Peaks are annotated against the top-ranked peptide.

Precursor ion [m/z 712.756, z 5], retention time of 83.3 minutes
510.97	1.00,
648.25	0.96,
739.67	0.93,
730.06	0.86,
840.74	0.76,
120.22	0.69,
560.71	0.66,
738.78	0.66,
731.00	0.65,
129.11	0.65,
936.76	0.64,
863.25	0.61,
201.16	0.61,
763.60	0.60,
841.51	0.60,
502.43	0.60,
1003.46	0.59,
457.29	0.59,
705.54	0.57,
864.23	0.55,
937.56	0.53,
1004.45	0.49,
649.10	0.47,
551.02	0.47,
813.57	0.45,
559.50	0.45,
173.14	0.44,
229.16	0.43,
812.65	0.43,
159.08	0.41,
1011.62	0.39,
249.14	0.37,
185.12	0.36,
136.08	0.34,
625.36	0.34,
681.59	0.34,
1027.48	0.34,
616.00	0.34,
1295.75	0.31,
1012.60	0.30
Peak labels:
502.43: y_4+
1027.48: y_8+
705.54: y_12++
812.65: y_14++
936.76: y_16++
510.97: b_10++
559.50: b_11++
681.59: b_13++
738.78: b_14++
229.16: a_3+
129.11: y_1-H2O+ or b_3++
120.22: imm F
159.08: imm W
Ranking:
1. QAGPSAHQENPMLDLVFTVDDPVAWHAMNLKK: very likely, 90%
PTMs: none
Chemical formula: C158H243N43O47S2
Share of listed intensity explained: 33%
Bonds covered: 9 of 31
Measured neutral mass: 3558.744 Da
Residues the ladder does not order: Q1-N10, M12-L13, L15-V16, F17-T18, V19-D20, D21-A24, W25-M28, N29-K32

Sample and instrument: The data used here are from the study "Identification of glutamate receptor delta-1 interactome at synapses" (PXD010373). Sample from Mus musculus. Synaptic membranes from P15 brains; IP with anti-GluD1 or rabbit IgG cross-linked to protein G magnetic beads; on-bead trypsin/LysC digestion, C18 StageTip; nanoLC C18 50 cm, 100 min gradient; Orbitrap Fusion, HCD, ion trap MS/MS. Sample conditions: strain: Swiss; material: brain synaptic membrane fraction; time: postnatal day 15; extract: immunoprecipitation, on-bead tryptic digest. Proteolytic enzyme: trypsin. Fragmentation by HCD; spectra measured on Orbitrap Fusion Lumos. Low-resolution MS/MS; allow 0.5 m/z on fragment masses.